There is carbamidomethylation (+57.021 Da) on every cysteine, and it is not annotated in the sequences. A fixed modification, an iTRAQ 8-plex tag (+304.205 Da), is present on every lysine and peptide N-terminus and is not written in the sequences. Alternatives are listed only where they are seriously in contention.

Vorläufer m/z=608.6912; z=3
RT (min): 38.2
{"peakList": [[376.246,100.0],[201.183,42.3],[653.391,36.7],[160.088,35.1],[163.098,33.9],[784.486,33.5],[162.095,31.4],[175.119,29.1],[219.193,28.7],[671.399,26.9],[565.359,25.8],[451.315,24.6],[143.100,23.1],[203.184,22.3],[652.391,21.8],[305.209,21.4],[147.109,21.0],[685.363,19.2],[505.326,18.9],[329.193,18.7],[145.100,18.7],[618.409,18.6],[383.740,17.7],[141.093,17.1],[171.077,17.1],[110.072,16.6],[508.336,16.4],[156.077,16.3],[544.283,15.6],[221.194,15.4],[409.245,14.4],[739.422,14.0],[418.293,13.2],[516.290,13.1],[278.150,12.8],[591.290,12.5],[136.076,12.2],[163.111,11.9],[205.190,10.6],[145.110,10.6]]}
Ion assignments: {"451.315": "y1+", "508.336": "y2+", "565.359": "y3+", "652.391": "y4+", "739.422": "y5+", "376.246": "b1+", "671.399": "b4+", "784.486": "b5+", "653.391": "b4-H2O+", "409.245": "PPTL internal", "305.209": "whole tag"}
Match: APPTLLSTSSGGK - 0.99
Chemical formula: C66[13C]14H138N20[15N]2O25
Mass error: -5.3 ppm
Explained intensity: 37%
Backbone bonds with an ion: 8 of 12
Source protein: Smoothelin (SMTN, P53814)
Organism: Homo sapiens
Order not shown by the fragments: P2-T4, L6-T8

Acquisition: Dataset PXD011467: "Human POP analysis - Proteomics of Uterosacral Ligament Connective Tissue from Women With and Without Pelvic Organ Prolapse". Species sampled: Homo sapiens. Sample conditions: material: uterosacral ligament connective tissue. Digested with trypsin. For these measurements the instrument was Q Exactive.